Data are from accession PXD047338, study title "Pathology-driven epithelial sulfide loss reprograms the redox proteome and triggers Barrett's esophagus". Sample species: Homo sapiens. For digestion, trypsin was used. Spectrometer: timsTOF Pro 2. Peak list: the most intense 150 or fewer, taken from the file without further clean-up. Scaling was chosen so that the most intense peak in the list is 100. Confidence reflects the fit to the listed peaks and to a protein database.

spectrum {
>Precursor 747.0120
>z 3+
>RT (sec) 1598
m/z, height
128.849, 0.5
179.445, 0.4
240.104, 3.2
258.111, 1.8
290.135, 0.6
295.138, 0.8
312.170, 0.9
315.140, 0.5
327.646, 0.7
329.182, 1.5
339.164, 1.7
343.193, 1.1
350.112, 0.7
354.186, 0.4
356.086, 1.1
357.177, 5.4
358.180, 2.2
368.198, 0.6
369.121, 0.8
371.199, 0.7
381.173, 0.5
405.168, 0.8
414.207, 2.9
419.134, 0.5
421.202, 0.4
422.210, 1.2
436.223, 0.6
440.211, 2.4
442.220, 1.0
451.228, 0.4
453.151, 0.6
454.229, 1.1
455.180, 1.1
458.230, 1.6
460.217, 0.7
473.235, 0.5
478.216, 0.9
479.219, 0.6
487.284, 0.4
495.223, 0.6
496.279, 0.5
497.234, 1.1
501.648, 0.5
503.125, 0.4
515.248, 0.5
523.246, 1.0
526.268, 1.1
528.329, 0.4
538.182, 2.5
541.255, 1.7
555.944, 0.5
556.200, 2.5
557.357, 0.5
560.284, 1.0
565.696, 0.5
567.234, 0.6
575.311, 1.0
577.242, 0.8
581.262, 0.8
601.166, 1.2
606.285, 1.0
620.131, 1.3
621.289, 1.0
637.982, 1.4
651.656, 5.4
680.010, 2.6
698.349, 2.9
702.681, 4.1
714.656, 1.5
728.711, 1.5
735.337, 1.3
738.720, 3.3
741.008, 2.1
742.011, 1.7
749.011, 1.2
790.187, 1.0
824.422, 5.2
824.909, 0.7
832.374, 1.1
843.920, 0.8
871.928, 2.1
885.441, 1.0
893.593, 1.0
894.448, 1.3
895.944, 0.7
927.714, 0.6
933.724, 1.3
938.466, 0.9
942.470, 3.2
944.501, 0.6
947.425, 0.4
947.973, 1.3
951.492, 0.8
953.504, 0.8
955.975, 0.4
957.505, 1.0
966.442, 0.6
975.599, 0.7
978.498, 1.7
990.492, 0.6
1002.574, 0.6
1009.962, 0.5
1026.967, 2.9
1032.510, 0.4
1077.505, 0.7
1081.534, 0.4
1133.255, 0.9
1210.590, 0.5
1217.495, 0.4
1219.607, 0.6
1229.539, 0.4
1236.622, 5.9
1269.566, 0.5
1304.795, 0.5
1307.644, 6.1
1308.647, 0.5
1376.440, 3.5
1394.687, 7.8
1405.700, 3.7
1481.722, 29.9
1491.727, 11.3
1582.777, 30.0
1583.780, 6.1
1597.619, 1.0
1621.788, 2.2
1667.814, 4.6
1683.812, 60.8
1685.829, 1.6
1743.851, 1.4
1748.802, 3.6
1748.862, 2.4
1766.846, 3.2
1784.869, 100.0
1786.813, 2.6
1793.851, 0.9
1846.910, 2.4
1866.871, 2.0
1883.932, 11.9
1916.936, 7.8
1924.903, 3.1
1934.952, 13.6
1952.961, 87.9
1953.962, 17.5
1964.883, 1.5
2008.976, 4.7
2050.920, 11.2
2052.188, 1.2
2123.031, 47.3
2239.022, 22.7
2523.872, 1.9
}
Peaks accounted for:
mz,ion
1784.869,y18
1952.961,y20-H2O
1683.812,y17
1582.777,y16
1481.722,y15
2239.022,prec
1953.962,y20-H2O 13C
1883.932,y19
1394.687,y14
1583.780,y16 13C
1307.644,y13
1236.622,y12
357.177,b4-H3PO4
942.470,y19 2+
1766.846,y18-H2O
538.182,b5-H2O
556.200,b5
358.180,b4-H3PO4 13C
741.008,prec-H2O 3+
258.111,b3-H3PO4
458.230,b5-H3PO4
356.086,b3
1219.607,y12-NH3
290.135,int. TTS
1308.647,y13 13C
1032.510,y10-H2O
ID: S(ph)TSVTTTSSASVTTTSNASGRR (0.65); alternatively STS(ph)VTTTSSASVTTTSNASGRR (0.15); alternatively ST(ph)SVTTTSSASVTTTSNASGRR (0.10)
Taxon: Homo sapiens